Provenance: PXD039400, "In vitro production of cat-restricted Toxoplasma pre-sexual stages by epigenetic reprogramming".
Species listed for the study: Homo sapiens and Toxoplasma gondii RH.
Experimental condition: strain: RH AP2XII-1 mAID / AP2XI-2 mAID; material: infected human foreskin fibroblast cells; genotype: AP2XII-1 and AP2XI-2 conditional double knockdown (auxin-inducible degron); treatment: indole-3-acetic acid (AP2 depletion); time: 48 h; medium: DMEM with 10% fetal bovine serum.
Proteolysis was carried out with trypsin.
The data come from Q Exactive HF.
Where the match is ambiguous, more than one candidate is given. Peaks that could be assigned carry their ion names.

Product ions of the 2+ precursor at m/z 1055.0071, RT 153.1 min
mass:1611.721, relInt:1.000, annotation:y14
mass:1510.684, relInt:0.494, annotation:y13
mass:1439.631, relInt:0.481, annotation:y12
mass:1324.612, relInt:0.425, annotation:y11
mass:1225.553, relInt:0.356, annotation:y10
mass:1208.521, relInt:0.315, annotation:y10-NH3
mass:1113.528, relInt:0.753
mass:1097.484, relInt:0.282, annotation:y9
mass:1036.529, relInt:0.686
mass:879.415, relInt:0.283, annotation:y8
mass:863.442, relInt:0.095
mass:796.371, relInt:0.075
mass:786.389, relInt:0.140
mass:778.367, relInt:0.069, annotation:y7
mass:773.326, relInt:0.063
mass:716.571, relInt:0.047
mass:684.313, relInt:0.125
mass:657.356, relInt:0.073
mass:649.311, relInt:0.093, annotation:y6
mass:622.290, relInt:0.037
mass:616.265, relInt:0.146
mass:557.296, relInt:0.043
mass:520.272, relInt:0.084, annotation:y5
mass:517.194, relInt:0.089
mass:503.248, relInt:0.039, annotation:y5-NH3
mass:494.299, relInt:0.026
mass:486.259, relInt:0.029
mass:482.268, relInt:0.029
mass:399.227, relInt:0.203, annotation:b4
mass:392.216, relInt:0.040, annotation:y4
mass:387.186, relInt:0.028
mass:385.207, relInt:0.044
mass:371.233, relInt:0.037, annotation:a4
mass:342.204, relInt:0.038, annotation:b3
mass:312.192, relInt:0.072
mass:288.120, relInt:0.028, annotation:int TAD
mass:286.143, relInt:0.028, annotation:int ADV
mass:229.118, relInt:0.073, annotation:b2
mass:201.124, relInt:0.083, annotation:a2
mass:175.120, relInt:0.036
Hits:
1) DILGVTADVQW[+31.9898]TEEQSSAK - fairly high, 90%
Mods: dioxidation on W11 | Molecular formula: C89H141N23O36 | Monoisotopic mass: 2107.9910 Da | Precursor error: +4.1 ppm | Intensity explained: 63% | Bonds covered: 14 of 18 | Protein match: SAG-related sequence protein SRS40D (BN1205_065640, V4ZJH8) | Residues: 146-164 | Protein's organism: Toxoplasma gondii